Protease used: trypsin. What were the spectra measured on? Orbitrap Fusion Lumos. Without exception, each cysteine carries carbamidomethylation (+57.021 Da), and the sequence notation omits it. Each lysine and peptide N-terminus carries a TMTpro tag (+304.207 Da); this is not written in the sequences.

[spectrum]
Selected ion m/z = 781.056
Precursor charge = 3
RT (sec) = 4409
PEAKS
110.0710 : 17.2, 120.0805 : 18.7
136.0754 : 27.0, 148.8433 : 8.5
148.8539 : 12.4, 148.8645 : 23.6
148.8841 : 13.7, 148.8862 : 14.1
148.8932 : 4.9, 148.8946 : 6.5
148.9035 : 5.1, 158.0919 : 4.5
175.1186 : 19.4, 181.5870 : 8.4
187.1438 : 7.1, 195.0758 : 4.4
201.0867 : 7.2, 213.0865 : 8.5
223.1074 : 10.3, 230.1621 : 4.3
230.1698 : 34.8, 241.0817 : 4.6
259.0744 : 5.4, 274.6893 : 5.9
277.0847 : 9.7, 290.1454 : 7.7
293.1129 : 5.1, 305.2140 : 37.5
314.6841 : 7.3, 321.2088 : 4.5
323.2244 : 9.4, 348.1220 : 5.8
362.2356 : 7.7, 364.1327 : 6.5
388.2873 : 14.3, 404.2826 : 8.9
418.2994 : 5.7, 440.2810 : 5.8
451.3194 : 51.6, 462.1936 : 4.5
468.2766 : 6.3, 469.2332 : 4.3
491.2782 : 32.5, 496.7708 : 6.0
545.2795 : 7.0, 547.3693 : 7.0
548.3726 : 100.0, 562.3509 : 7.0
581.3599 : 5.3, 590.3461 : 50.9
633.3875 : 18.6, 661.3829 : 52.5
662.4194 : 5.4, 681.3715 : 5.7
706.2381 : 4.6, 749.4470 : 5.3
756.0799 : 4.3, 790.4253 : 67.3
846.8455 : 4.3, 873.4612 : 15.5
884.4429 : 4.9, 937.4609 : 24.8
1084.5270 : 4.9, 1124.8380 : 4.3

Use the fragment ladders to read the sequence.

The precursor's neutral mass is 2340.146 Da, given m/z 781.056 and charge 3+.

y-ion ladder, read starting at the C-terminus, from H2O plus a proton (19.018):
y1 451.3194: +432.3016 = K(+304.21)
y2 548.3726: +97.0532 = P
y3 662.4194: +114.0468 = N
y4 749.4470: +87.0276 = S
From the last y ion to the intact peptide (MH+): 1591.71 = an unread stretch

b ions in order from the N-terminus, measured from a proton (1.007):
b1 362.2356: +361.2283 = G with the terminal +304.21
b2 491.2782: +129.0426 = E
b3 590.3461: +99.0679 = V
b4 661.3829: +71.0368 = A
b5 790.4253: +129.0424 = E
b6 937.4609: +147.0356 = M(+15.99)
b7 1084.5270: +147.0661 = F

Across the two ladders, b 1084.5270 to the complement of y 749.4470: 508.19 = an unread stretch

These steps get as far as GEVAEM[Oxidation]F[gap 508.19]SNPK, leaving the gaps open.

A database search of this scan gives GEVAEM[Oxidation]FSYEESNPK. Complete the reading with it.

SYEE weighs 508.181, for the gap of 508.19.
The whole peptide comes to 2340.144 Da, against 2340.146 measured.

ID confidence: 99%
Fragment matches: y2 at 548.3726, b5 at 790.4253, b4 at 661.3829, y1 at 451.3194, b3 at 590.3461, intact tag at 305.2140, b2 at 491.2782, immonium Y at 136.0754, b6 at 937.4609, immonium F at 120.0805, a4 at 633.3875, b6-CH4SO at 873.4612, int EM[Oxidation] at 277.0847, b1 at 362.2356, int AE at 201.0867, a3 at 562.3509, y2++ at 274.6893, int AEM[Oxidation] at 348.1220, y3 at 662.4194, int EM[Oxidation]-H2O at 259.0744, y4 at 749.4470, int YE at 293.1129, b7 at 1084.5270